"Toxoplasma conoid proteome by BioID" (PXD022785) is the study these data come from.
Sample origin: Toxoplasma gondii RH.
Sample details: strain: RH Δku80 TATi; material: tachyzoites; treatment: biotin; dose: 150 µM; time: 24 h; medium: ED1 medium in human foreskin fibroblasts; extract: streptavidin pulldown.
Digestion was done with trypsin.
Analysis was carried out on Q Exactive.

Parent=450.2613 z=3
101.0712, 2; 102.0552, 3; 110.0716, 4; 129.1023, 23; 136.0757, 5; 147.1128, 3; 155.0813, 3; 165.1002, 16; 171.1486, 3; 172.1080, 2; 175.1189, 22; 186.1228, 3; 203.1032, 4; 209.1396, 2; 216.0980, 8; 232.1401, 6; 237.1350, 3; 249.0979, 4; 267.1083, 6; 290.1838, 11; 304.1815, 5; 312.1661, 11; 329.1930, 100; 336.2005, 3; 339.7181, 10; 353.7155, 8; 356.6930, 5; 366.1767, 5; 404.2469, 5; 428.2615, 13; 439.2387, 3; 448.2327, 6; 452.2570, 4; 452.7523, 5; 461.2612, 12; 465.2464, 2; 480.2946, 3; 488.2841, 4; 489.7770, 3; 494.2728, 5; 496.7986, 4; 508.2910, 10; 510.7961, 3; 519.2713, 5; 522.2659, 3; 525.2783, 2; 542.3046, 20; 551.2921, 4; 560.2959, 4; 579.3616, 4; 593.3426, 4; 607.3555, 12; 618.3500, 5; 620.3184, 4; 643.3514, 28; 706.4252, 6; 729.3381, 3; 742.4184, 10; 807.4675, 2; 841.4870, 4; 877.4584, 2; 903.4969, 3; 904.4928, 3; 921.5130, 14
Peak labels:
m/z 175.1189: y1
m/z 232.1401: y2
m/z 329.1930: y3
m/z 165.1002: y3²⁺
m/z 428.2615: y4
m/z 542.3046: y5
m/z 643.3514: y6
m/z 742.4184: y7
m/z 841.4870: y8
m/z 489.7770: y9²⁺
m/z 618.3500: y11²⁺
m/z 508.2910: b4
m/z 607.3555: b5
m/z 304.1815: b5²⁺
m/z 706.4252: b6
m/z 353.7155: b6²⁺
m/z 807.4675: b7
m/z 921.5130: b8
m/z 461.2612: b8²⁺
m/z 510.7961: b9²⁺
m/z 312.1661: y3-NH3
m/z 525.2783: y5-NH3
m/z 903.4969: b8-H2O
m/z 904.4928: b8-NH3
m/z 452.2570: b8-H2O²⁺
m/z 452.7523: b8-NH3²⁺
m/z 480.2946: a4
m/z 579.3616: a5
m/z 155.0813: internal PG
m/z 209.1396: internal HV-CO
m/z 216.0980: internal TN
m/z 237.1350: internal HV
m/z 249.0979: internal EH-H2O
m/z 267.1083: internal EH
m/z 336.2005: internal HVV
m/z 366.1767: internal EHV
m/z 465.2464: internal EHVV
m/z 494.2728: internal KEHV
m/z 102.0552: imm E
m/z 110.0716: imm H
Candidate: LKEHVVTNVPGR [confident]
Elemental formula: C59H101N19O17 | Precursor error: -0.2 ppm | Organism: Toxoplasma gondii | Residues whose order the peaks leave open: K2-E3